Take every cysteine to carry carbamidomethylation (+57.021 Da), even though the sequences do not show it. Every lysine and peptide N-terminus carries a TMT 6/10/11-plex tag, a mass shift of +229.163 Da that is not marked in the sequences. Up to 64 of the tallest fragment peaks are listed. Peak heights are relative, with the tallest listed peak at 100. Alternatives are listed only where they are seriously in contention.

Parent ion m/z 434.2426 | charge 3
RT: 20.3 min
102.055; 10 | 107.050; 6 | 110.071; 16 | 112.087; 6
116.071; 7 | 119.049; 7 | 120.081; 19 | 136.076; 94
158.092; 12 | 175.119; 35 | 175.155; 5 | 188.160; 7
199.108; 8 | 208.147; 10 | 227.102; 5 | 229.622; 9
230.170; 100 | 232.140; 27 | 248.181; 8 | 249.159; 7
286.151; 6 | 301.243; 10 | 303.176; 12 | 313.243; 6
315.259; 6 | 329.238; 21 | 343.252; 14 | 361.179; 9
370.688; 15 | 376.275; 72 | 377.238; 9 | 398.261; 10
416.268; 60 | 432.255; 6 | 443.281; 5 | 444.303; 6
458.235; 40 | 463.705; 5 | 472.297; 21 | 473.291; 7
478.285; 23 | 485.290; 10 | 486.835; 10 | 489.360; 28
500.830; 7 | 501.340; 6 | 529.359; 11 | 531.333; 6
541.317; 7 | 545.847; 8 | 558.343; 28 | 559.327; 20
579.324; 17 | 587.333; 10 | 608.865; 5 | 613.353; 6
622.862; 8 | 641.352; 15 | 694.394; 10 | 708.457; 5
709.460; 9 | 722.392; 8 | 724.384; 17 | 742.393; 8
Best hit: LESYYIQR
Reliability: 99%
Formula: C57[13C]4H94N13[15N]O17
Monoisotopic mass: 1299.7026 Da
Intensity explained: 45%
Cleavages seen: 7 of 7
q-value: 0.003
Observed mass: 1299.706 Da
Order not shown by the fragments: none
Peak assignments:
- tag ion, 230.170
- Imm-Y, 136.076
- y3, 416.268
- y1, 175.119
- b2, 472.297
- b3, 559.327
- y4, 579.324
- b1, 343.252
- y2, 303.176
- y1-NH3, 158.092
- Imm-E, 102.055
- a4, 694.394
- y5, 742.393
- b4, 722.392
- b3-H2O, 541.317
- a1, 315.259
- a3, 531.333
- y2-NH3, 286.151
- Imm-R-NH3, 112.087
- a2, 444.303

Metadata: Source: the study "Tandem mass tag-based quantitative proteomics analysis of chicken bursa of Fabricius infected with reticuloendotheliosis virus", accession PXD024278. Biological source: Gallus gallus. The sample: strain: specific-pathogen-free chicken; material: bursa of Fabricius; fraction: 5. The proteins had been digested by trypsin. Data were collected with HCD fragmentation on Q Exactive Plus.